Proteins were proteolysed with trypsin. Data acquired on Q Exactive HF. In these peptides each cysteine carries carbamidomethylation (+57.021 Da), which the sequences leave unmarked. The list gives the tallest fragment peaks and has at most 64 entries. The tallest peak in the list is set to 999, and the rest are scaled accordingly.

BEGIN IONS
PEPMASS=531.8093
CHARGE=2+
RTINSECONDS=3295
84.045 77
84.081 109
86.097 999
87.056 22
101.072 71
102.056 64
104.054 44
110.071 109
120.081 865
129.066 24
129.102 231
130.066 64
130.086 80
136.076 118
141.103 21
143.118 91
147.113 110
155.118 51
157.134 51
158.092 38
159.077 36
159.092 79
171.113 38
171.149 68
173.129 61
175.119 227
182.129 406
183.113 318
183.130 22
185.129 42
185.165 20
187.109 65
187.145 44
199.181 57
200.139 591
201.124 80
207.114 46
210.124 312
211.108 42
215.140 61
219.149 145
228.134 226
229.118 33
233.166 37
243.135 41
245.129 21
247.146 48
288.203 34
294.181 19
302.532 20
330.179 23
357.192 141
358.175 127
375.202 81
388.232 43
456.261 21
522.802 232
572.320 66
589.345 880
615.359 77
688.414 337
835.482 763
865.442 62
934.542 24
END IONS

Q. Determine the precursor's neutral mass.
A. It comes to 1061.604 Da, via (m/z − 1.00728) × 2.

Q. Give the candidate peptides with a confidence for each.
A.
  QVFVGPFLR, firm

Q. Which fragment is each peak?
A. 86.10 (Imm-L/I), 589.35 (y5), 120.08 (Imm-F), 835.48 (y7), 200.14 (a2), 688.41 (y6), 210.12 (b2-H2O), 522.80 (p-H2O 2+), 175.12 (y1), 228.13 (b2), 219.15 (VF-CO internal), 357.19 (b3-H2O), 358.18 (b3-NH3), 375.20 (b3), 84.05 (Imm-Q-NH3), 101.07 (a1), 572.32 (y5-NH3), 247.15 (VF internal), 211.11 (b2-NH3), 158.09 (y1-NH3), 288.20 (y2), 934.54 (y8), 245.13 (PF internal), 456.26 (b4-H2O)

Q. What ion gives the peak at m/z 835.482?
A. m/z 835.482, ion y7, the last 7 residues (FVGPFLR), charge 1+.

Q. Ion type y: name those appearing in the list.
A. y1, y2, y5, y6, y7 and y8.

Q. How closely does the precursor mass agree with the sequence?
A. theoretical_mz=531.8084; error=+1.7 ppm.

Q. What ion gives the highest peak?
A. m/z 86.097 is Imm-L/I: the immonium ion of leucine or isoleucine.